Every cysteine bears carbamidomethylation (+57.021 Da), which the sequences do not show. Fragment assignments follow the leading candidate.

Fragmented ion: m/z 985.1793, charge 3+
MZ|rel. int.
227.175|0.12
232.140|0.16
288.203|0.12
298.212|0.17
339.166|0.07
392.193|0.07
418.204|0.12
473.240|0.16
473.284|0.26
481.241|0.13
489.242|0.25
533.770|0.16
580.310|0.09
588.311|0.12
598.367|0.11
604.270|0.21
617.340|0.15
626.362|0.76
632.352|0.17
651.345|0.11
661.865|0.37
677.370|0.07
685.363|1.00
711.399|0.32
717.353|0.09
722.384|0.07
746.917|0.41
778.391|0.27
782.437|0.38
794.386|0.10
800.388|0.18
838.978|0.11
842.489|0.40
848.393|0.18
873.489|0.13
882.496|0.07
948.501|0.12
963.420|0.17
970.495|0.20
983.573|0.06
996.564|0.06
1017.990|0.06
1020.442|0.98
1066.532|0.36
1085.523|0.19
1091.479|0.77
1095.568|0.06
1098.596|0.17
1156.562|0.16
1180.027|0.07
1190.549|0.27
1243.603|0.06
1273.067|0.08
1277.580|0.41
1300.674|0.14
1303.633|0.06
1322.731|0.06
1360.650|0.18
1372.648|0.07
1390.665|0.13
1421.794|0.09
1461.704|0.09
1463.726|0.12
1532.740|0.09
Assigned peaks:
m/z 232.140: y2
m/z 418.204: y4
m/z 489.242: y5
m/z 604.270: y6
m/z 717.353: y7
m/z 848.393: y8
m/z 963.420: y9
m/z 1020.442: y10
m/z 1091.479: y11
m/z 1190.549: y12
m/z 1277.580: y13
m/z 1390.665: y14
m/z 1461.704: y15
m/z 1532.740: y16
m/z 632.352: b7
m/z 842.489: b9
m/z 996.564: b11
m/z 1322.731: b15
m/z 661.865: b15(2+)
m/z 1421.794: b16
m/z 711.399: b16(2+)
m/z 746.917: b17(2+)
m/z 782.437: b18(2+)
m/z 838.978: b19(2+)
m/z 882.496: b20(2+)
m/z 1372.648: y14-18
m/z 1300.674: y28-17(2+)
m/z 617.340: b14-18(2+)
m/z 873.489: b20-18(2+)
m/z 339.166: internal-PGPS
m/z 481.241: internal-PGPSAA
Rank 1: AAGHPVVPLPGPSAAVAALSVAGDMLDAGEGR
Match confidence: high
Modified residues: none
Formula: C128H209N37O41S
Error: +1.1 ppm
Explained intensity: 55%
Protein: Ribosomal RNA small subunit methyltransferase I (rsmI, Q0K5T3)
Location: 115-146
Species: Cupriavidus necator
Measured neutral mass: 2952.516 Da
Likely also present: ERNLIPFLDMAYQGFADGIDPDGAAVR (3+, m/z 984.48): y5 473.284, y6 588.311, b5 626.362, y7 685.363, y8 800.388, y10 970.495, b8 983.573, y11 1085.523, b9 1098.596, y12 1156.562, y13 1303.633, y14 1360.650

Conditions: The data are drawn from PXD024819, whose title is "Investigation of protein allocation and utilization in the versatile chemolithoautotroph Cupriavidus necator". The sample under study is from Cupriavidus necator H16. The sample: strain: H16 (DSM 428); genome: GCA_000009285.2; material: whole cells; setting: chemostat steady state; medium: minimal medium, ammonium limitation (fructose carbon source); dilution rate: 0.20 per hour. Enzyme: trypsin. How were the spectra acquired? On Q Exactive HF, using HCD.